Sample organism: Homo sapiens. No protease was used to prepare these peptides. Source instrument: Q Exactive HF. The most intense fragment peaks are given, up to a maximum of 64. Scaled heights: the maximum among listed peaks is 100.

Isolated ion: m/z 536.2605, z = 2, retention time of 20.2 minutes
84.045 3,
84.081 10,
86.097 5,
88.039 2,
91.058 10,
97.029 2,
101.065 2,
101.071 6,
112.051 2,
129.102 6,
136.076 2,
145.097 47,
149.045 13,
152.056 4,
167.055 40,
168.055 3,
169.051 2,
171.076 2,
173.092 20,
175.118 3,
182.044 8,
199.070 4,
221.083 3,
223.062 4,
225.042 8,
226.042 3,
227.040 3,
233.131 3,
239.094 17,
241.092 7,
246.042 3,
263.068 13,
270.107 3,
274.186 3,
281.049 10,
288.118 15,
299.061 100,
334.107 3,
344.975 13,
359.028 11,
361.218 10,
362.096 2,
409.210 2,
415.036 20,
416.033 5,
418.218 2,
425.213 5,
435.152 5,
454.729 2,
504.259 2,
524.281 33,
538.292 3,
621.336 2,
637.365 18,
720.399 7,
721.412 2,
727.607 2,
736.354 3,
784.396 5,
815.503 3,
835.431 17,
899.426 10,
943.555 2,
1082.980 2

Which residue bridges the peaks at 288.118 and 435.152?
Delta = 147.034; match: methionine (M) with oxidation (residue mass 147.035).

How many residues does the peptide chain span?
9 residues in total.

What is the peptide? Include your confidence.
TADM(ox)IYSRV, confident

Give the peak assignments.
145.097 (a2), 524.281 (y4), 173.092 (b2), 637.365 (y5), 835.431 (y7-CH4SO), 288.118 (b3), 899.426 (y7), 361.218 (y3), 720.399 (y6-CH4SO), 86.097 (imm(L/I)), 784.396 (y6), 435.152 (b4), 334.107 (internal ADM(ox)), 274.186 (y2), 270.107 (b3-H2O), 88.039 (imm(D)), 504.259 (parent-CH4SO++), 136.076 (imm(Y))